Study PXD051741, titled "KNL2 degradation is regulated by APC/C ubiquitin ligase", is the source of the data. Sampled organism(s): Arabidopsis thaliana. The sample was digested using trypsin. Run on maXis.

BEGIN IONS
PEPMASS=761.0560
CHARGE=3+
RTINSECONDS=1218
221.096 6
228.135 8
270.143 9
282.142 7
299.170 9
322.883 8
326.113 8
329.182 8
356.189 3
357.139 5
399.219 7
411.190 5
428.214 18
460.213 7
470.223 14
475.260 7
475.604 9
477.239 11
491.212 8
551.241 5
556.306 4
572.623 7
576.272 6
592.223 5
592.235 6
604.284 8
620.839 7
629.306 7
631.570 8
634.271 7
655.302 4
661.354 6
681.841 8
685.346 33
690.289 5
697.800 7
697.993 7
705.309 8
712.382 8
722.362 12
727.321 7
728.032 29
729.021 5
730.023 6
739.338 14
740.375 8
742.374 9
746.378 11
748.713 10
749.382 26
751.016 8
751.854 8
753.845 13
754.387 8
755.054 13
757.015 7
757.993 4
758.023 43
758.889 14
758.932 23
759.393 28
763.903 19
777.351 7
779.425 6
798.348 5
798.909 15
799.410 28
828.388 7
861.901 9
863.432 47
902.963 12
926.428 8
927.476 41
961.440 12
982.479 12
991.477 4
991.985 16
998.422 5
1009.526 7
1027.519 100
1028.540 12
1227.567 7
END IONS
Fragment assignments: y4 477.239, y9 961.440, y15++ 798.909, y16++ +E 863.432, y17++ +K 927.476, y18++ +E 991.985, y19++ +A 1027.519, y20+++ +Q 728.032, b2 +VQ 228.135, b3 +A 299.170, b4 +E 428.214, b5 +K 556.306, b6 +E 685.346, b17++ 902.963, y4-NH3 460.213, b3-NH3 282.142, b4-NH3 411.190, b5-NH3++ 270.143, b15-H2O++ 779.425, parent-H2O+++ 755.054, int(AEK) 329.182, y15++ 13C 799.410
Ranking:
  VQAEKEPIRPTAPGTNDNTSR (0.90)
Modifications: none
Molecular formula: C94H157N31O35
Theoretical neutral mass: 2280.1458 Da
Bonds covered: 8 of 20
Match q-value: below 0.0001
Residues the ladder does not order: P7-A12, P13-D17, N18-R21